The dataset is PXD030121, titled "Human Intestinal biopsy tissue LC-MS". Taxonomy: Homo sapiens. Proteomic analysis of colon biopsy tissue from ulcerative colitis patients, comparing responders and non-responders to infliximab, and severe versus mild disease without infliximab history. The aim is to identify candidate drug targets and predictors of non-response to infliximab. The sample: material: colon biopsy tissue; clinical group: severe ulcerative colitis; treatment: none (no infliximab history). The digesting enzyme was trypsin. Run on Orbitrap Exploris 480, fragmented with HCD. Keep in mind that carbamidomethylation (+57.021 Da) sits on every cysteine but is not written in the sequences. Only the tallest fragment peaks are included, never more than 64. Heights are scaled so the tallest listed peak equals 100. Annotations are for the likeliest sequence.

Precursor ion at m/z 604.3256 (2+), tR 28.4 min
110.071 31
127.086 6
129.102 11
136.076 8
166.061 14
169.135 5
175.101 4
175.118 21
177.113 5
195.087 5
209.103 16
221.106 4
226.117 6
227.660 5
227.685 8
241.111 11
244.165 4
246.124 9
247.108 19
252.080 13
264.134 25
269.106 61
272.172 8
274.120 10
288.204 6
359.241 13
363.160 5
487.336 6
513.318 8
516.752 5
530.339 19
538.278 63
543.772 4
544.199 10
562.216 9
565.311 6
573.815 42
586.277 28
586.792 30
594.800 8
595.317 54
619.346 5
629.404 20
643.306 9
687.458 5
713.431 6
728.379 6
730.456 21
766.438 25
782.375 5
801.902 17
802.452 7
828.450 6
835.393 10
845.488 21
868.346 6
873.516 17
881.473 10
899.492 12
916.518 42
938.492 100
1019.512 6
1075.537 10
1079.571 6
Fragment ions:
- 175.12: y1
- 288.20: y2
- 359.24: y3
- 530.34: y4
- 629.40: y5
- 730.46: y6
- 845.49: y7
- 916.52: y8
- 1079.57: y9
- 363.16: b3
- 513.32: y4-NH3
- 713.43: y6-NH3
- 828.45: y7-NH3
- 899.49: y8-NH3
- 274.12: b2-H2O
- 562.22: b5-NH3
- 264.13: a2
- 595.32: precursor-H2O^2
- 136.08: Imm-Y
First choice: QYADTVK[Carbamyl]ALR
P(correct): 90%
Mods: carbamylation on K7 | Formula: C52H86N16O17 | Protein's organism: Homo sapiens | Residues whose order the peaks leave open: none